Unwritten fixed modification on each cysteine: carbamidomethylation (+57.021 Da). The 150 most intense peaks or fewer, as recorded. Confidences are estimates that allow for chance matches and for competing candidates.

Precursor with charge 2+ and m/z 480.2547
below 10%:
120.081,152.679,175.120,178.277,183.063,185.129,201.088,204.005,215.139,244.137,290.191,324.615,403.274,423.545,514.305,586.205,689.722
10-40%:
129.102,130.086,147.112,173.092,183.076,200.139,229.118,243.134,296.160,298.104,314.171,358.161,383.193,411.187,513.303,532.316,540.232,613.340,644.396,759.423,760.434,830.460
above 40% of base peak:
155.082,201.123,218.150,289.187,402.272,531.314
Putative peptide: EADLELAAK (99%)
Matched intensity: 82%
Identified fragments:
147.112  y1
218.150  y2
289.187  y3
402.272  y4
531.314  y5
644.396  y6
759.423  y7
830.460  y8
201.088  b2
129.102  y1-H2O
130.086  y1-NH3
200.139  y2-H2O
201.123  y2-NH3
513.303  y5-H2O
183.076  b2-H2O
298.104  b3-H2O
411.187  b4-H2O
540.232  b5-H2O
173.092  a2
185.129  internal-LA
215.139  internal-LE-CO
229.118  internal-DL
243.134  internal-LE
296.160  internal-ELA-H2O
314.171  internal-ELA
358.161  internal-DLE
244.137  internal-LE isotope
290.191  y3 isotope
403.274  y4 isotope
514.305  y5-H2O isotope
532.316  y5 isotope

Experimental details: The peptides come from proteins digested with trypsin. Acquisition details: instrument Q Exactive HF, fragmentation HCD.